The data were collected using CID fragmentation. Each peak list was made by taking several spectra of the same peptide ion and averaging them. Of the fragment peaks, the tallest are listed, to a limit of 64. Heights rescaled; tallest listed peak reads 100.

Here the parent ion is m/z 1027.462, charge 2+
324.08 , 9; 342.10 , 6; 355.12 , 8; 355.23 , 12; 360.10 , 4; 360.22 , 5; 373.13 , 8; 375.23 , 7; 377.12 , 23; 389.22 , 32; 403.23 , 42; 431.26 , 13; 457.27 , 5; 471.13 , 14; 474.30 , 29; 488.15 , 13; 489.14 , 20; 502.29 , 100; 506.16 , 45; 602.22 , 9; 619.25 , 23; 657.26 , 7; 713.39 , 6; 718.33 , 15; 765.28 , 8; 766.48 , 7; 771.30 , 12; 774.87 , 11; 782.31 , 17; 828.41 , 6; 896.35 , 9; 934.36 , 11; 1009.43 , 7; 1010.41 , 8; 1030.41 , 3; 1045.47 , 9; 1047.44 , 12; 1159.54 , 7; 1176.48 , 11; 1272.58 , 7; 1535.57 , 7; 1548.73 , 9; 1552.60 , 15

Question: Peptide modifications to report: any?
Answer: Yes. What should be reported: carbamidomethylation on C10.

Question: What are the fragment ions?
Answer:
m/z 377.12: y(3) +END
m/z 506.16: y(4) +E
m/z 619.25: y(5) +I
m/z 782.31: y(6) +Y
m/z 896.35: y(7) +N
m/z 1009.43: y(8) +L
m/z 1552.60: y(13)
m/z 403.23: b(4)
m/z 502.29: b(5) +V
m/z 713.39: b(7) +PN
m/z 828.41: b(8) +D
m/z 1045.47: b(10) +GC[+57.0215]
m/z 1272.58: b(12) +LN
m/z 1548.73: b(14) +YI
m/z 360.10: y(3)-NH3
m/z 488.15: y(4)-H2O
m/z 489.14: y(4)-NH3
m/z 602.22: y(5)-NH3
m/z 765.28: y(6)-NH3
m/z 1535.57: y(13)-NH3
m/z 375.23: a(4)
m/z 474.30: a(5)
m/z 355.12: int. EEN-H2O
m/z 373.13: int. EEN
m/z 389.22: int. AAFV
m/z 657.26: int. PNDGC[+57.0215]L
m/z 1010.41: y(8)+i

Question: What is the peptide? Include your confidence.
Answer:
  IAAFVPNDGC[+57.0215]LNYIEEND - high, 99%

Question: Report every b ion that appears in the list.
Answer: b4, b5, b7, b8, b10, b12 and b14.

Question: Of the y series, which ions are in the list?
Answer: y3, y4, y5, y6, y7, y8 and y13.